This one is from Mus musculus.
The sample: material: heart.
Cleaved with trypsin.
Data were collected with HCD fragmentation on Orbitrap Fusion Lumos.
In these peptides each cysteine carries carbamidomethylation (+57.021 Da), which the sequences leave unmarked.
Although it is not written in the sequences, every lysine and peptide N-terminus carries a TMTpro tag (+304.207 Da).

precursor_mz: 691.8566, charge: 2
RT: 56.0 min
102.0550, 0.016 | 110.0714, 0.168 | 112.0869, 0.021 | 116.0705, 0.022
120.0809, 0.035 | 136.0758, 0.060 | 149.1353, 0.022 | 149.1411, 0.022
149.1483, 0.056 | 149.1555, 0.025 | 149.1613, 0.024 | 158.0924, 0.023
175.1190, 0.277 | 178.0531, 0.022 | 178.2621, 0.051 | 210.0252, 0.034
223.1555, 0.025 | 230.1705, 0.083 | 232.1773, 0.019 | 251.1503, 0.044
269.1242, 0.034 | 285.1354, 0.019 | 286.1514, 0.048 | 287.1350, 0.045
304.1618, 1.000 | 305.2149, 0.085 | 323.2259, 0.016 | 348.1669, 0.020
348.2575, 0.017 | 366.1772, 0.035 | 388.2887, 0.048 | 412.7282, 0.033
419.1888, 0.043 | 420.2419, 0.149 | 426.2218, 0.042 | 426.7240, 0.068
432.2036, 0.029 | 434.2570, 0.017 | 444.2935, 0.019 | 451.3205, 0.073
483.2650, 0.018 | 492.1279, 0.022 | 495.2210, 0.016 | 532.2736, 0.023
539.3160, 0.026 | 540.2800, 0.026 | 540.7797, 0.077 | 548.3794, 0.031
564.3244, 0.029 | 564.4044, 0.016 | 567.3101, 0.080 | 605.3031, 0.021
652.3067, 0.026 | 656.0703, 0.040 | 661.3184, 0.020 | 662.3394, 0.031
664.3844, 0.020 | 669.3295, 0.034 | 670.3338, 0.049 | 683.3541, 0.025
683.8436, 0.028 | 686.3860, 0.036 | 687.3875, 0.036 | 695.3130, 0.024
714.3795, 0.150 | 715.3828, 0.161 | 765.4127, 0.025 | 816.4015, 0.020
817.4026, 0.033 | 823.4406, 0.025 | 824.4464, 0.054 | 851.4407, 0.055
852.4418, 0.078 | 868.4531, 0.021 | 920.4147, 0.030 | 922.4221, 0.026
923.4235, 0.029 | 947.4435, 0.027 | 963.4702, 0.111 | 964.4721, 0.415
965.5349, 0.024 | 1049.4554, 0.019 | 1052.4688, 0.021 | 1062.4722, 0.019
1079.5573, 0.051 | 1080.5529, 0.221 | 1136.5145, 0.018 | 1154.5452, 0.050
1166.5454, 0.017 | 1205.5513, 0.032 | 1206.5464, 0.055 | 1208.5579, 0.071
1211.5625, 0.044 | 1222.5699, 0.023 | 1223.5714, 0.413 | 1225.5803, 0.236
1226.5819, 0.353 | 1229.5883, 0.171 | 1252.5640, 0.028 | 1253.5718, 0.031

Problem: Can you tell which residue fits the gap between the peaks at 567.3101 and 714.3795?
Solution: Gap of 147.0694 observed, consistent with residue mass 147.0684 for phenylalanine (F).

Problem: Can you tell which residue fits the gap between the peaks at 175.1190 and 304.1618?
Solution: The observed gap, 129.0428, agrees with the residue mass of glutamate (E), 129.0426.

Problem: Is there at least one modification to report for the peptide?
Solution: None to report.

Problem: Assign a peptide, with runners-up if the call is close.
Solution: DFFHLDER (very strong)

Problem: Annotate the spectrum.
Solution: imm. E = 102.06 | imm. H = 110.07 | imm. R-17 = 112.09 | imm. F = 120.08 | y(1)-17 = 158.09 | y(1) = 175.12 | y(2)-18 = 286.15 | y(2)-17 = 287.14 | y(2) = 304.16 | whole tag = 305.21 | int. HLD = 366.18 | y(3) = 419.19 | b(1) = 420.24 | b(4)^2 = 426.22 | int. FFH = 432.20 | int. HLDE = 495.22 | y(4) = 532.27 | a(2) = 539.32 | b(6)^2 = 540.28 | b(2) = 567.31 | y(5)-17 = 652.31 | y(5) = 669.33 | a(3) = 686.39 | b(3) = 714.38 | y(6) = 816.40 | a(4) = 823.44 | b(4) = 851.44 | y(7) = 963.47 | b(6) = 1079.56

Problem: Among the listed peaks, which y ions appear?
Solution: y1, y2, y3, y4, y5, y6 and y7.